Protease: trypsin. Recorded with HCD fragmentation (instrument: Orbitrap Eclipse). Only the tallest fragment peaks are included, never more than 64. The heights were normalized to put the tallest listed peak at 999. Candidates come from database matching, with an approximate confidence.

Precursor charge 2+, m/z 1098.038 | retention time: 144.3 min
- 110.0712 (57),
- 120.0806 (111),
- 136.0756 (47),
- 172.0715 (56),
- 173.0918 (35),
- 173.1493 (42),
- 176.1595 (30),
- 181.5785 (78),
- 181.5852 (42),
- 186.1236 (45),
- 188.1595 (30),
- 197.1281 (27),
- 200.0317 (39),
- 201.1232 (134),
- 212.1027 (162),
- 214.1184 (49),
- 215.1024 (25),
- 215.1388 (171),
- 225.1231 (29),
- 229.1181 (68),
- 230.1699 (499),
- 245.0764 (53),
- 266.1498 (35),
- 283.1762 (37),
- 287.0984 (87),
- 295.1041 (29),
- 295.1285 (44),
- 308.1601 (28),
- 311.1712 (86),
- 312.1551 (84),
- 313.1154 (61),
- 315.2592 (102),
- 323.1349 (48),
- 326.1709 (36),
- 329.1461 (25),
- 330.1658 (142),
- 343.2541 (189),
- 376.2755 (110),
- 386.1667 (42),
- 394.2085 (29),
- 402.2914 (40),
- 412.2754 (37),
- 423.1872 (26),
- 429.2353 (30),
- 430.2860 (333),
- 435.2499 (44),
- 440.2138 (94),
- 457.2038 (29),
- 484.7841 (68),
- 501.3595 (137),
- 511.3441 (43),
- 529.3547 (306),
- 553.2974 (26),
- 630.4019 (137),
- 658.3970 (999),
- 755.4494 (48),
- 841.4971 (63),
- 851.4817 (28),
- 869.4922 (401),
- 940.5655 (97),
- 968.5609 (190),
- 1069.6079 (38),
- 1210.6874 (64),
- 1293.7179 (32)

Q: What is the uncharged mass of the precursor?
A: It is 2194.061 Da, since (m/z − 1.00728) × 2 gives that value.

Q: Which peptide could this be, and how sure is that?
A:
1) (tmt)-LSVEPNVELTADGNVDLT(ph) | secure

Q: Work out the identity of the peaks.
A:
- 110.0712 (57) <unknown>,
- 120.0806 (111) <unknown>,
- 136.0756 (47) <unknown>,
- 172.0715 (56) <int. GN>,
- 173.0918 (35) <int. TA>,
- 173.1493 (42) <unknown>,
- 176.1595 (30) <unknown>,
- 181.5785 (78) <unknown>,
- 181.5852 (42) <unknown>,
- 186.1236 (45) <int. NV-CO>,
- 188.1595 (30) <unknown>,
- 197.1281 (27) <unknown>,
- 200.0317 (39) <y1>,
- 201.1232 (134) <int. VE-CO>,
- 212.1027 (162) <int. PN>,
- 214.1184 (49) <int. NV>,
- 215.1024 (25) <int. VD>,
- 215.1388 (171) <y2-H3PO4>,
- 225.1231 (29) <unknown>,
- 229.1181 (68) <int. VE>,
- 230.1699 (499) <whole tag>,
- 245.0764 (53) <unknown>,
- 266.1498 (35) <unknown>,
- 283.1762 (37) <unknown>,
- 287.0984 (87) <int. DGN>,
- 295.1041 (29) <y2-H2O>,
- 295.1285 (44) <unknown>,
- 308.1601 (28) <int. VEP-H2O>,
- 311.1712 (86) <int. PNV>,
- 312.1551 (84) <unknown>,
- 313.1154 (61) <y2>,
- 315.2592 (102) <a1>,
- 323.1349 (48) <unknown>,
- 326.1709 (36) <int. VEP>,
- 329.1461 (25) <int. NVD>,
- 330.1658 (142) <y3-H3PO4>,
- 343.2541 (189) <b1>,
- 376.2755 (110) <unknown>,
- 386.1667 (42) <int. DGNV>,
- 394.2085 (29) <unknown>,
- 402.2914 (40) <a2>,
- 412.2754 (37) <b2-H2O>,
- 423.1872 (26) <unknown>,
- 429.2353 (30) <y4-H3PO4>,
- 430.2860 (333) <b2>,
- 435.2499 (44) <unknown>,
- 440.2138 (94) <int. VEPN>,
- 457.2038 (29) <unknown>,
- 484.7841 (68) <unknown>,
- 501.3595 (137) <a3>,
- 511.3441 (43) <b3-H2O>,
- 529.3547 (306) <b3>,
- 553.2974 (26) <int. PNVEL>,
- 630.4019 (137) <a4>,
- 658.3970 (999) <b4>,
- 755.4494 (48) <b5>,
- 841.4971 (63) <a6>,
- 851.4817 (28) <b6-H2O>,
- 869.4922 (401) <b6>,
- 940.5655 (97) <a7>,
- 968.5609 (190) <b7>,
- 1069.6079 (38) <unknown>,
- 1210.6874 (64) <b9>,
- 1293.7179 (32) <b10-H2O>

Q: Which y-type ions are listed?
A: y1 and y2.

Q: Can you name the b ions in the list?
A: b1, b2, b3, b4, b5, b6, b7 and b9.

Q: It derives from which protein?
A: Alpha-soluble NSF attachment protein, putative (PF3D7_0509000, Q8I0X0), residues 281 to 298.

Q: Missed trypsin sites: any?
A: None were missed.